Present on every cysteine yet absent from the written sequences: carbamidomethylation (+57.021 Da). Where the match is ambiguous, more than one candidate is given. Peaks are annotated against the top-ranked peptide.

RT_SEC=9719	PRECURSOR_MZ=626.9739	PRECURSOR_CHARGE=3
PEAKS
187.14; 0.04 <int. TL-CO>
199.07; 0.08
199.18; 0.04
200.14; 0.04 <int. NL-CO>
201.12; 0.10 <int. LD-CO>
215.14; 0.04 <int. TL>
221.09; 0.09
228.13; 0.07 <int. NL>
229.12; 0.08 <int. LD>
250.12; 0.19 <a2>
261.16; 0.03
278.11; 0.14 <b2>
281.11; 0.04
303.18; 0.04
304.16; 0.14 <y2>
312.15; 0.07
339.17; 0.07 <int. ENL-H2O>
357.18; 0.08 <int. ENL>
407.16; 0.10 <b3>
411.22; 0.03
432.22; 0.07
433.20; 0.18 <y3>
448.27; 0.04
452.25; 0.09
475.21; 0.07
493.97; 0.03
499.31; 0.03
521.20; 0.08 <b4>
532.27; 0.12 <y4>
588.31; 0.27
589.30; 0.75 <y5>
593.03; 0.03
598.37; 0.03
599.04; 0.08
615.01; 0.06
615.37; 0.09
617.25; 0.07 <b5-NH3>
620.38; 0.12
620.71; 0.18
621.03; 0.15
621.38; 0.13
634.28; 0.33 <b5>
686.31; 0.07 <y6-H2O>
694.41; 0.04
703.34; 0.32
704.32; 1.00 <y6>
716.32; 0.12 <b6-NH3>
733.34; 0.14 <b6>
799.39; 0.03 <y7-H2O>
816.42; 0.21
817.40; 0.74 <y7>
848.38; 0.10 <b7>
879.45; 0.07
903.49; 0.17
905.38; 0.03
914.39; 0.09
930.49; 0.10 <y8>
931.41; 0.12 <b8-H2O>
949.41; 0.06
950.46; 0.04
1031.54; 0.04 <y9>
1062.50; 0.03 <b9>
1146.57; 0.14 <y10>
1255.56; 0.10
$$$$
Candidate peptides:
1. NYENLVDTLLDGVEQ[+0.9840]R (prob. 0.99)
Modifications: deamidation on Q15
Chemical formula: C80H127N21O31
Precursor mass error: -0.4 ppm
Matched intensity: 63%
Backbone bonds with an ion: 13 of 15
Protein match: Proteasome activator complex subunit 4 (PSME4, Q14997)
Location: 1142-1157
Species: Homo sapiens
Observed mass: 1877.900 Da
Residues whose order the peaks leave open: N1-Y2, Q15-R16

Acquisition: Organism of origin: Homo sapiens. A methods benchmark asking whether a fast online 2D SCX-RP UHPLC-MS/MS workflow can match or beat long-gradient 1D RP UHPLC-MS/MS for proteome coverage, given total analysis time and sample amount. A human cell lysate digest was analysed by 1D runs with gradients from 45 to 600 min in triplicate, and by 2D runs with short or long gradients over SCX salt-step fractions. Cleavage enzyme: trypsin. These are HCD spectra.